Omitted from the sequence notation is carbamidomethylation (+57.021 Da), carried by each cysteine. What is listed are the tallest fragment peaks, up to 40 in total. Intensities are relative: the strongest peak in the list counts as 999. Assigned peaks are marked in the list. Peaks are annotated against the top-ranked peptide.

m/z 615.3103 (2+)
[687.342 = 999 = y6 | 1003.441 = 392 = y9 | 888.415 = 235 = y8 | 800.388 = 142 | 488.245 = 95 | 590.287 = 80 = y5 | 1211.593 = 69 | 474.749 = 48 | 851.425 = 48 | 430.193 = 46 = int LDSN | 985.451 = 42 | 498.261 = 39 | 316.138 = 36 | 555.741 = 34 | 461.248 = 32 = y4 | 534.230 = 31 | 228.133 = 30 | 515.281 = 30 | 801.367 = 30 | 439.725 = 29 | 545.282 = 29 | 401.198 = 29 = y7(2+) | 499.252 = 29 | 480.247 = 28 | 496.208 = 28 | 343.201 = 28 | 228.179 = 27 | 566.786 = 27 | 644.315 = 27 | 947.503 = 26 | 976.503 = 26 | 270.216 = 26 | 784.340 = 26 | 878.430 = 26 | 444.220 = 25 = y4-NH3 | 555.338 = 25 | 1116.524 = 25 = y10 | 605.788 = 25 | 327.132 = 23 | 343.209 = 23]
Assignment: LLDSNPETNAR
Posterior probability: 99%
Modifications: none
Chemical formula: C50H84N16O20
Monoisotopic mass: 1228.6048 Da
Precursor error: +1.0 ppm
Explained intensity: 62%
Bonds covered: 7 of 10
Protein: protein O-GlcNAc transferase (CCNA_01164, A0A0H3C799)
Position in protein: 455-465
Taxon: Caulobacter vibrioides
Termini: one end was not made by the enzyme

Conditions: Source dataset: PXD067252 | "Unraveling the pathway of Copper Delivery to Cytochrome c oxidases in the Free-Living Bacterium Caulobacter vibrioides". Source organism: Caulobacter vibrioides NA1000. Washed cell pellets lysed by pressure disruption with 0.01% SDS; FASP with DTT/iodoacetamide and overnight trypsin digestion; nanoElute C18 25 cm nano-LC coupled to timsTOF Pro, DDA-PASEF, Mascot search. The sample: strain: NA1000; material: whole cells. Proteins were digested with trypsin. These spectra were measured on timsTOF Pro.